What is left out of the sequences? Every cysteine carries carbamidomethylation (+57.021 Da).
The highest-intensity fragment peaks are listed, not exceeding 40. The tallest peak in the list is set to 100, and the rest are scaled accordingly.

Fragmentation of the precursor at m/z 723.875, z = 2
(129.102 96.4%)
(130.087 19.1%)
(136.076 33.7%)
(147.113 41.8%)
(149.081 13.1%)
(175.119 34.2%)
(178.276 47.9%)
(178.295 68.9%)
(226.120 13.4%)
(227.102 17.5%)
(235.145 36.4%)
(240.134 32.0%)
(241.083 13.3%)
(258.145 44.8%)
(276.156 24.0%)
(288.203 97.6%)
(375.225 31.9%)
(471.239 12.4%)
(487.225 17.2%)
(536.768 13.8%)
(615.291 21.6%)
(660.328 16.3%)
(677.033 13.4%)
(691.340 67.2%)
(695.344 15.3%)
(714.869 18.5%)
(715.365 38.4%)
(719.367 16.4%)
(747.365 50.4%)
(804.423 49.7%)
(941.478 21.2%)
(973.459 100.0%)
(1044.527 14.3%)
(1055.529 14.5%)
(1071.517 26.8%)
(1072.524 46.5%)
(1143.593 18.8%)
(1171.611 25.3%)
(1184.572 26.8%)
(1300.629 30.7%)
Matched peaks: y1 = 147.113 | y2 = 276.156 | y3 = 375.225 | b6 = 660.328 | b7 = 747.365 | b9 = 973.459 | b9++ = 487.225 | b10 = 1072.524 | b10++ = 536.768 | b11 = 1171.611 | b12 = 1300.629 | y1-H2O = 129.102 | y1-NH3 = 130.087 | y2-H2O = 258.145 | a7 = 719.367 | a10 = 1044.527 | p-H2O++ = 714.869 | p-NH3++ = 715.365
Candidate: RSSSELSPEVVEK, firm, 99%
Molecular formula: C60H103N17O24; Calculated monoisotopic mass: 1445.7362 Da; Bond coverage: 6 of 12; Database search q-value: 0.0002; Protein: Serine/arginine repetitive matrix protein 2 (Srrm2, Q8BTI8); Species: Mus musculus; Measured neutral mass: 1445.735 Da; Residues the ladder does not order: R1-L6, P8-E9
Likely co-fragmented peptide: YVENHISSNDLR, charge 2, m/z 723.85; its peaks: y1 = 175.119 | y2 = 288.203 | y6 = 691.340 | y7 = 804.423 | y8 = 941.478 | y9 = 1055.529 | y10 = 1184.572

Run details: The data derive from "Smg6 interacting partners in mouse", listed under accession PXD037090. The sample originates from Mus musculus. Conditions of this sample: material: chromatoid body from testis; genotype: control (Smg6 floxed, Ngn3-Cre negative); extract: DDX4 immunoprecipitation (chromatoid body isolation). Digestion protease: trypsin. Mass spectrometer: LTQ Orbitrap Elite. Fragmentation method: HCD.